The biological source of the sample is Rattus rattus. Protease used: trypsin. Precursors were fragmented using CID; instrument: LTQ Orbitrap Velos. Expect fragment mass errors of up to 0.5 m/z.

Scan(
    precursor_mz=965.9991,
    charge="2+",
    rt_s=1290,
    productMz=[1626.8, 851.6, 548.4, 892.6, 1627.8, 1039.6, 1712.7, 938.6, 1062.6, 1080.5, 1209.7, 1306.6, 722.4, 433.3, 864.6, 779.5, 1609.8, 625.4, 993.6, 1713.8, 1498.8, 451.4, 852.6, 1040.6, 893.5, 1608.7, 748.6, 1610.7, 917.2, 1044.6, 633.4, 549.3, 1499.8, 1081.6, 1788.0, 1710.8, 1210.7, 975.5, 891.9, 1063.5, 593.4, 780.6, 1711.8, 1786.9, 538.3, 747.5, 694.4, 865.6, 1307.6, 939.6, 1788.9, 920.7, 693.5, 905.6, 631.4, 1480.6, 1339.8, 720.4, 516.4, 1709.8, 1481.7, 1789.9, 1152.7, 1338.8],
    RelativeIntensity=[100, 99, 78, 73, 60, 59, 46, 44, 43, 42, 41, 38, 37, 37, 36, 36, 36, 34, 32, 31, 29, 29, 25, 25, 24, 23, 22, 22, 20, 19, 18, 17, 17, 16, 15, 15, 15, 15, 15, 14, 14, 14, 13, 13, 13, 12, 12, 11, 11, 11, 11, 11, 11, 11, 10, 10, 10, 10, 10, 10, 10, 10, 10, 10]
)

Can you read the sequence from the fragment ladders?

The precursor, m/z 965.9991 with charge state 2+, has neutral mass 1929.984 Da.

y ions read from the C-terminal end; the starting point is water plus a proton (19.018):
y1 451.4: +432.4 = K(+304.21)
y2 538.3: +86.9 = S
y3 625.4: +87.1 = S
y5 851.6: +226.2 = a gap, perhaps E + P, or L/I + L/I
y6 938.6: +87.0 = S
y7 1039.6: +101.0 = T
y8 1152.7: +113.1 = L/I
y9 1209.7: +57.0 = G
y10 1338.8: +129.1 = E
y11 1498.8: +160.0 = C(+57.02)
From the last y ion to the intact peptide (MH+): 432.2 = Q with the terminal +304.21

We read the b series from the N-terminus, starting from a proton (1.007):
b1 433.3: +432.3 = Q with the terminal +304.21
b2 593.4: +160.1 = C(+57.02)
b3 722.4: +129.0 = E
b4 779.5: +57.1 = G
b5 892.6: +113.1 = L/I
b6 993.6: +101.0 = T
b7 1080.5: +86.9 = S
b9 1306.6: +226.1 = a gap, perhaps E + P, or L/I + L/I
b11 1480.6: +174.0 = possibly S + S
MH+ less water exceeds the last b ion by 432.4, corresponding to K(+304.21)

These steps get as far as [iTRAQ8plex]-QC[Carbamidomethyl]EGLTS(226.1 Da)SSK[iTRAQ8plex], leaving the gaps open. Each L may be isoleucine.

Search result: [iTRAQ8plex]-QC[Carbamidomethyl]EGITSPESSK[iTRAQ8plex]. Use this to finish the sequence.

The gap of 226.1 is PE, calculated 226.095.
Whole peptide: calculated 1929.993 Da, measured 1929.984.

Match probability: 0.99
Fragment ions:
851.6	y(5)
892.6	b(5)
1039.6	y(7)
938.6	y(6)
1062.6	b(7)-H2O
1080.5	b(7)
1209.7	y(9)
1306.6	b(9)
722.4	b(3)
433.3	b(1)
779.5	b(4)
625.4	y(3)
993.6	b(6)
1498.8	y(11)
451.4	y(1)
852.6	y(5) iso1
1040.6	y(7) iso1
893.5	b(5) iso1
1499.8	y(11) iso1
1081.6	b(7) iso1
1210.7	y(9) iso1
975.5	b(6)-H2O
593.4	b(2)
780.6	b(4) iso1
538.3	y(2)
694.4	a(3)
1307.6	b(9) iso1
939.6	y(6) iso1
1480.6	b(11)
1339.8	y(10) iso1
1152.7	y(8)
1338.8	y(10)